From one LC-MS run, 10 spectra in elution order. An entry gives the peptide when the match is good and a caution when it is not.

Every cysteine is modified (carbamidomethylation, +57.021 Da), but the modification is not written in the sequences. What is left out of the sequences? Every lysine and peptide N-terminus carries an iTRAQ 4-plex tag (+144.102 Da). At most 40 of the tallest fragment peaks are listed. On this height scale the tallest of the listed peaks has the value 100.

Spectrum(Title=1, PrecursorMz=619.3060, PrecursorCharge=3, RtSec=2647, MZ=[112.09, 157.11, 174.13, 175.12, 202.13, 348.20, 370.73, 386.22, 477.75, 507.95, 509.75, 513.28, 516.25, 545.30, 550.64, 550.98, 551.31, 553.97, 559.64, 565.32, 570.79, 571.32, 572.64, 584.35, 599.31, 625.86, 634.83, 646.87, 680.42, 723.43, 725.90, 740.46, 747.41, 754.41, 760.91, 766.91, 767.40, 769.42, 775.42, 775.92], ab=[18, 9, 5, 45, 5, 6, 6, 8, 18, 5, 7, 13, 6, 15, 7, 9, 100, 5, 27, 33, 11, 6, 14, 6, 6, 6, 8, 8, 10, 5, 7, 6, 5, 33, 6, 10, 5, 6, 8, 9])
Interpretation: GSSM(ox)GVRNS(ph)PQALRR, 0.45; or GS(ph)SM(ox)GVRNSPQALRR, 0.05; or GSS(ph)M(ox)GVRNSPQALRR, 0.05
Peaks accounted for, assuming the first: 112.09 R-NH3 immonium | 157.11 y1-H2O | 174.13 a1 | 175.12 y1 | 202.13 b1 | 348.20 a3 | 370.73 y6²⁺ | 509.75 b9-H3PO4²⁺ | 516.25 b5-CH4SO | 723.43 y6-NH3 | 740.46 y6

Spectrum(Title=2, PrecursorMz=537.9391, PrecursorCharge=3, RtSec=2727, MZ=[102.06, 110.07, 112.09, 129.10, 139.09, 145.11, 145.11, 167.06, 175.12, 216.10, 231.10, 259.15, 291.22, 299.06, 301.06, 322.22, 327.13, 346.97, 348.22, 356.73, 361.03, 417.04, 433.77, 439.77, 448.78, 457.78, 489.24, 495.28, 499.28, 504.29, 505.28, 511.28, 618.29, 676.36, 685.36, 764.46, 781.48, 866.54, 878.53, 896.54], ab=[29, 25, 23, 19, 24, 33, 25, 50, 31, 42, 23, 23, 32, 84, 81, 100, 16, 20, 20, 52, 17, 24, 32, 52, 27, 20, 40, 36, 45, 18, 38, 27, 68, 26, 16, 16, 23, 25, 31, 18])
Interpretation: NTEEPSS(ph)PVRK, 0.95
Error: +2.8 ppm
Explained intensity: 36%
Order not fixed by the main ion series: T2-E3, P5-S7, P8-R10
Peaks accounted for: 102.06 E immonium | 112.09 R-NH3 immonium | 145.11 cleaved tag | 259.15 b1 | 291.22 y1 | 322.22 y4²⁺ | 356.73 y5-H3PO4²⁺ | 448.78 y7-H3PO4²⁺ | 489.24 b3 | 505.28 precursor-H3PO4³⁺ | 618.29 b4 | 896.54 y7-H3PO4

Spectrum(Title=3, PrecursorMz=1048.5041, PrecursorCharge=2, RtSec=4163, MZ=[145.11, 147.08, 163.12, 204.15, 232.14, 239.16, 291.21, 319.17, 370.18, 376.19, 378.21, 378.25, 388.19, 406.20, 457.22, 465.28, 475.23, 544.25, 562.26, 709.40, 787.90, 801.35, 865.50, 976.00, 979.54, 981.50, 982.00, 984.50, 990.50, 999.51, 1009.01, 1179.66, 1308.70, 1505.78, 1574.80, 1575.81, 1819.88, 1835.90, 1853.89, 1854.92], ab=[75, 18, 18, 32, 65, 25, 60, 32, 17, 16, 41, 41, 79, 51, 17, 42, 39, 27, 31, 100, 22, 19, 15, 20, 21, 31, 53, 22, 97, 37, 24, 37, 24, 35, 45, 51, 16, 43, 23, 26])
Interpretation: SSSSS(ph)QESLNRPFSSK, 0.80; or SSSS(ph)SQESLNRPFSSK, 0.15
Peaks accounted for, assuming the first: 145.11 cleaved tag | 204.15 a1 | 232.14 b1 | 291.21 y1 | 319.17 b2 | 378.21 a3 | 378.25 y2 | 388.19 b3-H2O | 406.20 b3 | 465.28 y3 | 475.23 b4-H2O | 562.26 b5-H3PO4 | 709.40 y5 | 865.50 y6 | 979.54 y7 | 999.51 precursor-H3PO4²⁺ | 1179.66 y9 | 1308.70 y10 | 1505.78 y12-H3PO4

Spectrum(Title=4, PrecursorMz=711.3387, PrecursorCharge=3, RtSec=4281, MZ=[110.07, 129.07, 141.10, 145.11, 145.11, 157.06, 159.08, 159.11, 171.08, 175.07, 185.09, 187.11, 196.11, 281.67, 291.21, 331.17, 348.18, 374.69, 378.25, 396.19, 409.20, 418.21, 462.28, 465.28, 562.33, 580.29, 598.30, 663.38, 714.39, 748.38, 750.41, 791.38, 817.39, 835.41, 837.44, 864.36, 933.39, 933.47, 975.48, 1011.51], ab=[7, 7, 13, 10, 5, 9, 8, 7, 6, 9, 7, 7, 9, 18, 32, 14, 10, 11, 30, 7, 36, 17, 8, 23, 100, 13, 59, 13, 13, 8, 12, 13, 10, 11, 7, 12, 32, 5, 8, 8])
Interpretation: DAPTS(ph)PASVASSSSTPSSK, 0.75; or DAPT(ph)SPASVASSSSTPSSK, 0.20
Peaks accounted for, assuming the first: 145.11 cleaved tag | 157.06 internal SS-H2O | 159.08 internal AS | 159.11 internal SV-CO | 175.07 internal SS | 185.09 internal PS | 187.11 internal SV | 281.67 y4²⁺ | 291.21 y1 | 331.17 b2 | 378.25 y2 | 465.28 y3 | 562.33 y4 | 598.30 b5-H3PO4 | 663.38 y5 | 750.41 y6 | 837.44 y7 | 864.36 b7 | 933.39 b8-H2O | 1011.51 y9

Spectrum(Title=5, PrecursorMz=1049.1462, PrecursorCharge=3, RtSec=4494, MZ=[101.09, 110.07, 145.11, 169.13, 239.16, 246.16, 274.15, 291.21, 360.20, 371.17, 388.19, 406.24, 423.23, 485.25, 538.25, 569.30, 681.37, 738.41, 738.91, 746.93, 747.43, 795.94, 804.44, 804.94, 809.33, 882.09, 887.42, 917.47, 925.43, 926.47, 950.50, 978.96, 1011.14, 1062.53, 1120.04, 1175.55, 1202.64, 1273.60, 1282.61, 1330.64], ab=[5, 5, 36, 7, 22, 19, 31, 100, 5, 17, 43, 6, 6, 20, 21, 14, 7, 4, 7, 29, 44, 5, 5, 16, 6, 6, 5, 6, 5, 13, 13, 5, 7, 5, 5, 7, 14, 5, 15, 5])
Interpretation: ENPPVEDS(ph)SDEDDKRNPGNLYDK, 0.60; or ENPPVEDSS(ph)DEDDKRNPGNLYDK, 0.40
Peaks accounted for, assuming the first: 145.11 cleaved tag | 246.16 a1 | 274.15 b1 | 291.21 y1 | 360.20 a2 | 371.17 b2-NH3 | 388.19 b2 | 406.24 y2 | 423.23 internal PPVE | 485.25 b3 | 538.25 internal PPVED | 569.30 y3 | 681.37 b5 | 738.41 y10-NH3²⁺ | 738.91 y10-NH3²⁺ M+1 | 746.93 y10²⁺ | 747.43 y10²⁺ M+1 | 795.94 y11-NH3²⁺ | 804.44 y11²⁺ | 917.47 y13-H2O²⁺ | 925.43 b7 | 926.47 y13²⁺ | 950.50 y7 | 1202.64 y9-H2O | 1330.64 y21-H3PO4²⁺

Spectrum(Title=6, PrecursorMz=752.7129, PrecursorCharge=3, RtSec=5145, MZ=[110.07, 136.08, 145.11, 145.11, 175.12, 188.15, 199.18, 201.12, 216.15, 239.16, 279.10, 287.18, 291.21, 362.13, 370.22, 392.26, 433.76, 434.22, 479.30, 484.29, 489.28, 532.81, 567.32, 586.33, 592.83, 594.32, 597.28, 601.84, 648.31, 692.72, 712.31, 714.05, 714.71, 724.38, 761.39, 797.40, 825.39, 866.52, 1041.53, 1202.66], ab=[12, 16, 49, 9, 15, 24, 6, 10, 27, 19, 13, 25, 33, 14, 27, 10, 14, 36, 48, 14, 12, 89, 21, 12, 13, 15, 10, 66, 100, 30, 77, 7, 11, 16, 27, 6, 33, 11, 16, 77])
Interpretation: AAM(ox)YDIISS(ph)PTKDSTK, 0.95; or AAM(ox)YDIIS(ph)SPTKDSTK, 0.05
Error: +2.1 ppm
Explained intensity: 71%
Order not fixed by the main ion series: I7-S9
Peaks accounted for, assuming the first: 136.08 Y immonium | 145.11 cleaved tag | 188.15 a1 | 201.12 internal IS | 216.15 b1 | 279.10 internal YD | 287.18 b2 | 291.21 y1 | 370.22 b3-CH4SO | 392.26 y2 | 433.76 y5²⁺ | 434.22 b3 | 479.30 y3 | 484.29 y6²⁺ | 489.28 internal TKD | 532.81 y7²⁺ | 567.32 y8-H3PO4²⁺ | 586.33 internal PTKD | 594.32 y4 | 597.28 b4 | 648.31 b5-CH4SO | 712.31 b5 | 761.39 b6-CH4SO | 797.40 a6 | 825.39 b6 | 866.52 y5

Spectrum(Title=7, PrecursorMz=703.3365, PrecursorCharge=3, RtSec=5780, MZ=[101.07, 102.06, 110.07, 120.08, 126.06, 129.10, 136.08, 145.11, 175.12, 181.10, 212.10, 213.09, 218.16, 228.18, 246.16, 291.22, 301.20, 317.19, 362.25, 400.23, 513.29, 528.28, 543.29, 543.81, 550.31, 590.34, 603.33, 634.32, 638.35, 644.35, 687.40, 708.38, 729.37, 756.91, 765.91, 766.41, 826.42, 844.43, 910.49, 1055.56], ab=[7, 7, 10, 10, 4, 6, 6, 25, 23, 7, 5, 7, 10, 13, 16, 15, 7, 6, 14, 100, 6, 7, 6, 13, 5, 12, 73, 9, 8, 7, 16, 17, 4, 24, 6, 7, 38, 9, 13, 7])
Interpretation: TAT(ph)PPGYKPGS(ph)PPSFR, 0.99
Error: +4.4 ppm
Explained intensity: 67%
Order not fixed by the main ion series: T3-S11, P12-F15
Peaks accounted for: 120.08 F immonium | 136.08 Y immonium | 145.11 cleaved tag | 175.12 y1 | 218.16 a1 | 246.16 b1 | 317.19 b2 | 400.23 b3-H3PO4 | 543.81 b8-H3PO4²⁺ | 590.34 internal PGYK | 603.33 y5 | 687.40 internal PPGYK | 708.38 y12-H3PO4²⁺ | 729.37 y7-H3PO4 | 756.91 y13-H3PO4²⁺ | 826.42 y8-H3PO4

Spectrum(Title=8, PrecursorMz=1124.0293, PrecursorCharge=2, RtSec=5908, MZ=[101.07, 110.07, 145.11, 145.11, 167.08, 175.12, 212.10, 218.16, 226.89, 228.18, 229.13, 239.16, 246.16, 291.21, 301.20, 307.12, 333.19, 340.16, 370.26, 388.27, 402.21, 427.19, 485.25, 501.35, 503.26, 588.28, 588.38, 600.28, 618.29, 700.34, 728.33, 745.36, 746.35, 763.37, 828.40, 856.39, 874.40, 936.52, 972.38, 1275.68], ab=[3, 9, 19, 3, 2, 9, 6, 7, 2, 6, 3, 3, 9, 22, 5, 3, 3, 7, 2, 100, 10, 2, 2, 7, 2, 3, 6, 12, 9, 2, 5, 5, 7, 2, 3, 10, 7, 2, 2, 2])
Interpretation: TSS(ph)TDQQPNQSNFSLPK, 0.75; or TSST(ph)DQQPNQSNFSLPK, 0.20
Peaks accounted for, assuming the first: 101.07 Q immonium | 145.11 cleaved tag | 212.10 internal PN | 218.16 a1 | 246.16 b1 | 291.21 y1 | 333.19 b2 | 340.16 internal QPN | 370.26 y2-H2O | 388.27 y2 | 402.21 b3-H3PO4 | 427.19 internal PNQS | 501.35 y3 | 503.26 b4-H3PO4 | 588.38 y4 | 618.29 b5-H3PO4 | 746.35 b6-H3PO4 | 874.40 b7-H3PO4 | 936.52 y7 | 972.38 b7 | 1275.68 y10

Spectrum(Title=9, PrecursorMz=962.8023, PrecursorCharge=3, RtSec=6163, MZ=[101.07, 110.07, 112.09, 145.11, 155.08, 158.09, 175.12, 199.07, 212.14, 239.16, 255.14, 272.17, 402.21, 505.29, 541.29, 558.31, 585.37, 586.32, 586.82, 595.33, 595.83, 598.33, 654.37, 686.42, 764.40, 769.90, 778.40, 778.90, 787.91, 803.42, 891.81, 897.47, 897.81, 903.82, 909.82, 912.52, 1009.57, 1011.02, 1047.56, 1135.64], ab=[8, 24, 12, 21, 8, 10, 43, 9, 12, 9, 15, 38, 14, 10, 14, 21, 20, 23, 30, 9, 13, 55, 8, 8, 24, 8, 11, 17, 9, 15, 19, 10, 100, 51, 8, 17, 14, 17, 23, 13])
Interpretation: AADRLPNLAS(ph)PSAEGPPRPS(ph)PGTAPR, 0.85
Error: +4.9 ppm
Explained intensity: 47%
Order not fixed by the main ion series: A1-D3, L5-S20, P21-A24
Peaks accounted for: 112.09 R-NH3 immonium | 145.11 cleaved tag | 158.09 y1-NH3 | 175.12 y1 | 255.14 y2-NH3 | 272.17 y2 | 402.21 b3 | 541.29 b4-NH3 | 558.31 b4 | 586.32 y12-H3PO4²⁺ | 586.82 y12-H3PO4²⁺ M+1 | 598.33 y6 | 654.37 b5-NH3 | 764.40 y8-H3PO4 | 778.40 y16-H3PO4²⁺ | 778.90 y16-H3PO4²⁺ M+1 | 1135.64 b10-H3PO4

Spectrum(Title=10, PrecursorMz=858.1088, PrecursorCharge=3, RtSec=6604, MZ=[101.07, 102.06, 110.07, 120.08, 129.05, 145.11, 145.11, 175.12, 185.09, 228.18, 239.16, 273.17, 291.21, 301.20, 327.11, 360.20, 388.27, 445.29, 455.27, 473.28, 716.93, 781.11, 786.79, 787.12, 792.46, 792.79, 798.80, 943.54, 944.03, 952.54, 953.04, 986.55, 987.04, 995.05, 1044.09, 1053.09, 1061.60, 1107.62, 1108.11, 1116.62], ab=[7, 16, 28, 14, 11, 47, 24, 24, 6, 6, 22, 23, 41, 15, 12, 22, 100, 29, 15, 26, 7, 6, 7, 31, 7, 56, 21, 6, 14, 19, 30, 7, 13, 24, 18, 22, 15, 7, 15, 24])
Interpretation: QSLPAS(ph)IRPRLSTGSELS(ph)PK, 0.40; or QSLPASIRPRLS(ph)TGSELS(ph)PK, 0.15; or QSLPAS(ph)IRPRLSTGS(ph)ELSPK, 0.15; or QSLPAS(ph)IRPRLST(ph)GSELSPK, 0.05
Peaks accounted for, assuming the first: 101.07 Q immonium | 102.06 E immonium | 145.11 cleaved tag | 273.17 b1 | 291.21 y1 | 360.20 b2 | 388.27 y2 | 445.29 a3 | 455.27 b3-H2O | 473.28 b3 | 716.93 b12-H3PO4²⁺

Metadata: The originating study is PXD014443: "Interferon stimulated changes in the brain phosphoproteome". Biological source: Mus musculus. Sample details: material: primary astrocytes; extract: singly phosphorylated peptides; fraction: 2. Enzymatic digestion was performed using trypsin. Mass spectrometer used: Q Exactive.